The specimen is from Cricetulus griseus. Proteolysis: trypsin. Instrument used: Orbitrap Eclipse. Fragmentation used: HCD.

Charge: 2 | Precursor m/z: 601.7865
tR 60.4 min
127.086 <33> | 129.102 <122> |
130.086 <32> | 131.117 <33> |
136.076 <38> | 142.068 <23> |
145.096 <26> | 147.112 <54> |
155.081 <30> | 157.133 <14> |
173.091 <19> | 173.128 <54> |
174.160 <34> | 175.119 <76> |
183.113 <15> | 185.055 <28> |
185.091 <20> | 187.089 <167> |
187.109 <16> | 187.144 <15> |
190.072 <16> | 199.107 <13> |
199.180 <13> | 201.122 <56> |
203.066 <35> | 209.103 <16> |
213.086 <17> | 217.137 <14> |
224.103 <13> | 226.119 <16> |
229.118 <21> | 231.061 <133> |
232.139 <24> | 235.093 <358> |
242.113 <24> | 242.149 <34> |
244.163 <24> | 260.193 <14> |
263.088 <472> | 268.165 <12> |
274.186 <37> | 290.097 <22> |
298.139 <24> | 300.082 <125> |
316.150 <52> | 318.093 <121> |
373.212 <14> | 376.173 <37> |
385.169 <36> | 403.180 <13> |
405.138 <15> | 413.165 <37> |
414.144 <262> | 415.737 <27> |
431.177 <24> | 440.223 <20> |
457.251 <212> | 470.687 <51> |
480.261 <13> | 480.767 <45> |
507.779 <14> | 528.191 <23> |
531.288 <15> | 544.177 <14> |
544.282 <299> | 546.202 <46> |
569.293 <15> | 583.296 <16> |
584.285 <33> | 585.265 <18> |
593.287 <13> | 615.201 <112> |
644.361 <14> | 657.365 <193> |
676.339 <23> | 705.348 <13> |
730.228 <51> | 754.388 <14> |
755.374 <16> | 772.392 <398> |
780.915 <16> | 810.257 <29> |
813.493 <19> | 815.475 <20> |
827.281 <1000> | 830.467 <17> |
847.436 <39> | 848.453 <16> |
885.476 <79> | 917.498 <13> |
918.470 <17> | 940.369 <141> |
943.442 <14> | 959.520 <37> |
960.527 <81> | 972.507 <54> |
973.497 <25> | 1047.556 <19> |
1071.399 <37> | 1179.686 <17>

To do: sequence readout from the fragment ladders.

The precursor ion at m/z 601.7865 carries charge 2+, so its neutral mass is 1201.558 Da.

y ions, from the C-terminus, starting at water plus a proton (19.018):
y1 175.119: +156.101 = R
y2 232.139: +57.020 = G
y4 457.251: +225.112 = perhaps P + Q (order unknown)
y5 544.282: +87.031 = S
y6 657.365: +113.083 = L/I
y7 772.392: +115.027 = D
y8 885.476: +113.084 = L/I
y9 972.507: +87.031 = S
From the final y ion to the full peptide (MH+): 230.06 = perhaps D + D

Here is the b series, read from the N-terminus and starting from a proton (1.007):
b2 231.061: +230.054 = perhaps D + D
b3 318.093: +87.032 = S
b4 431.177: +113.084 = L/I
b5 546.202: +115.025 = D

Partial sequence: [230.054 Da]SLDLS[225.112 Da]GR. I and L are not distinguished.

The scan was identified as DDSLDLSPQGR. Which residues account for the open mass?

The gap of 230.054 is DD, calculated 230.054.
The gap of 225.112 is PQ, calculated 225.111.
Calculated mass 1201.557 Da; observed 1201.558 Da.

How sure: very strong
Ions assigned: 175.119: y1, 232.139: y2, 457.251: y4, 544.282: y5, 657.365: y6, 772.392: y7, 885.476: y8, 972.507: y9, 231.061: b2, 318.093: b3, 431.177: b4, 546.202: b5, 440.223: y4-17, 754.388: y7-18, 300.082: b3-18, 413.165: b4-18, 528.191: b5-18, 203.066: a2, 290.097: a3, 403.180: a4, 298.139: int. DSL-18, 316.150: int. DSL